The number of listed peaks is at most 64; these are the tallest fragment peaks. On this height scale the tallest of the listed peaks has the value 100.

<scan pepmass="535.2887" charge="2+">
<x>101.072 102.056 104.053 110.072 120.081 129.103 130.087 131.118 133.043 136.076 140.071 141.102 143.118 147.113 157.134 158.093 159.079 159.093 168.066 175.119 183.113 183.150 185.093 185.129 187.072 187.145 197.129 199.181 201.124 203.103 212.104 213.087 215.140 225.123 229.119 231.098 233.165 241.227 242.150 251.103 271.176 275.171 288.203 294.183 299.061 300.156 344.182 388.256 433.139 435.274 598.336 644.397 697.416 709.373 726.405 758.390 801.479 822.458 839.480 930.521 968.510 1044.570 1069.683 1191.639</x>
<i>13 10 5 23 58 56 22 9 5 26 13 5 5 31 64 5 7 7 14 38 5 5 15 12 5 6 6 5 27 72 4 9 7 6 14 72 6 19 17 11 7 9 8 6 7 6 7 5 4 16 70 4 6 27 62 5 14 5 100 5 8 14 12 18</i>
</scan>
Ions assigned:
175.119 y1+
288.203 y2+
435.274 y3+
598.336 y4+
839.480 y6+
231.098 b2+
344.182 b3+
158.093 y1-NH3+
271.176 y2-NH3+
709.373 y5-NH3+
822.458 y6-NH3+
213.087 b2-H2O+
203.103 a2+
242.150 int LQ
101.072 imm(Q)
102.056 imm(E)
120.081 imm(F)
136.076 imm(Y)
Candidate peptides:
1. TELQYFLR: 0.99
Modified residues: none
Formula: C50H76N12O14
Matched intensity: 48%
Cleavages seen: 6 of 7
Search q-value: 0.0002
Source protein: Flagellar attachment zone protein 1 conserved domain-containing protein (TB927.1.4310, Q4GYE7)
Residues: 722-729
Species: Trypanosoma brucei
Neutral mass: 1068.563 Da
Residues the ladder does not order: T1-E2

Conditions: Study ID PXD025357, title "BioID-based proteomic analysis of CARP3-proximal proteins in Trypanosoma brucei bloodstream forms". Origin (species): Trypanosoma brucei. Conditions of this sample: material: cells; time: bloodstream form. Cleaved with trypsin. Analysis was carried out on Q Exactive. Where isotope peaks gave a fragment's charge, it was converted to its singly charged m/z.